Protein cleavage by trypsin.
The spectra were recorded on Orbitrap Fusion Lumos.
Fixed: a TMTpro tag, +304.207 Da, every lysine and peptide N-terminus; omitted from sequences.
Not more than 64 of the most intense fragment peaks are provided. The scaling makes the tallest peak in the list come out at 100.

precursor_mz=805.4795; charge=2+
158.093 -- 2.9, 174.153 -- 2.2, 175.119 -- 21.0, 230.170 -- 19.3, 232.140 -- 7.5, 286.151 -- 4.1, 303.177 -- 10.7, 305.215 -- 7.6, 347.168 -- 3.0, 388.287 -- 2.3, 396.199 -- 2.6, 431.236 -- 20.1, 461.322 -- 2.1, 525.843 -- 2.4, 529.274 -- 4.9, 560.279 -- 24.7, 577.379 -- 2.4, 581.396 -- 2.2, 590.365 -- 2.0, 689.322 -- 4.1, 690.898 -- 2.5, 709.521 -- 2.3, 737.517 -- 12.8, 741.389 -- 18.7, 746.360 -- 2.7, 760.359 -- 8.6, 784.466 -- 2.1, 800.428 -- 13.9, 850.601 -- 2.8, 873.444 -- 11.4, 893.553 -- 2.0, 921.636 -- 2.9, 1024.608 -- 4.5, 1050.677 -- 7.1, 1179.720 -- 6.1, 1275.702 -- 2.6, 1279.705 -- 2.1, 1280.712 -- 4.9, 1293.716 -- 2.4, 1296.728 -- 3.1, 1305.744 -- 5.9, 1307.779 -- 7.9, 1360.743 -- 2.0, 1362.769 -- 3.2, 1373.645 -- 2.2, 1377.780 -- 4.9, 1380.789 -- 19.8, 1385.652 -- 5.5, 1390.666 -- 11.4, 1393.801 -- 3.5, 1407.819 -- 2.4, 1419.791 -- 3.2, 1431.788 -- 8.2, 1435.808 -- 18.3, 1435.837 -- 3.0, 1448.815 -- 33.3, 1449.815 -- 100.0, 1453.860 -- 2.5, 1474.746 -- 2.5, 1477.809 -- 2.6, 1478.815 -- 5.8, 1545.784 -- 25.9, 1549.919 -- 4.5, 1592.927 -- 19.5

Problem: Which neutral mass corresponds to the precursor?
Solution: 1608.944 Da, i.e. (m/z − 1.00728) × 2.

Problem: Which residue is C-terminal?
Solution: Arginine (R)

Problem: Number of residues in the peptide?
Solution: 8 residues in total.

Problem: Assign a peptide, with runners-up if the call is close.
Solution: KLAEEQQR
P(correct): 99%

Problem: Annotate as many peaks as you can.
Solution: 158.093 [y_1-NH3]; 175.119 [y_1]; 286.151 [y_2-NH3]; 303.177 [y_2]; 305.215 [tag ion]; 431.236 [y_3]; 525.843 [b_4²⁺]; 560.279 [y_4]; 590.365 [b_5²⁺]; 689.322 [y_5]; 709.521 [a_1]; 737.517 [b_1]; 760.359 [y_6]; 850.601 [b_2]; 873.444 [y_7]; 921.636 [b_3]; 1050.677 [b_4]; 1179.720 [b_5]; 1307.779 [b_6]; 1435.837 [b_7]

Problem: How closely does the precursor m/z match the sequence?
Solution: m/z (calc) = 805.4795; error = 0.0 ppm.

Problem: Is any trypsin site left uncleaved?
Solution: 1, on the C-terminal side of K1.